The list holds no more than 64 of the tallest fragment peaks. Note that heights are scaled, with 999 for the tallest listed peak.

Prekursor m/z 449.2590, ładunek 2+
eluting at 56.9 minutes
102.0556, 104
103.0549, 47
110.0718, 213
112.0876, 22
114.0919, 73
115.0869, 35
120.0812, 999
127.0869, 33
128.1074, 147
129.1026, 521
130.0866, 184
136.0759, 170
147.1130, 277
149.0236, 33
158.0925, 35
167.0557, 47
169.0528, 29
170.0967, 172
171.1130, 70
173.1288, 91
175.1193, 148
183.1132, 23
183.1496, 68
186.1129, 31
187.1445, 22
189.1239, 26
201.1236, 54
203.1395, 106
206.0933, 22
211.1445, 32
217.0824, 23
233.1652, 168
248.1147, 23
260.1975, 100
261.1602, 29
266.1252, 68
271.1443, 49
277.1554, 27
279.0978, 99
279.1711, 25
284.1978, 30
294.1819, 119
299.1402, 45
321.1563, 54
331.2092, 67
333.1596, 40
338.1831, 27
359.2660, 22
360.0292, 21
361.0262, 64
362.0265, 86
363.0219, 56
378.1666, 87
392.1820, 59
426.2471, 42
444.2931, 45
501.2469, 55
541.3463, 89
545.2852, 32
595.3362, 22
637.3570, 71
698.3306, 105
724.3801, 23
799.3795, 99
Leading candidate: unidentified
Neutral mass: 896.503 Da

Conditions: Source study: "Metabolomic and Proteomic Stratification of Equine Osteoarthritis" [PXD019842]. Sample species: Equus caballus. Sample details: material: synovial fluid; extract: ProteoMiner depleted. Protease: trypsin. Data acquired on Q Exactive.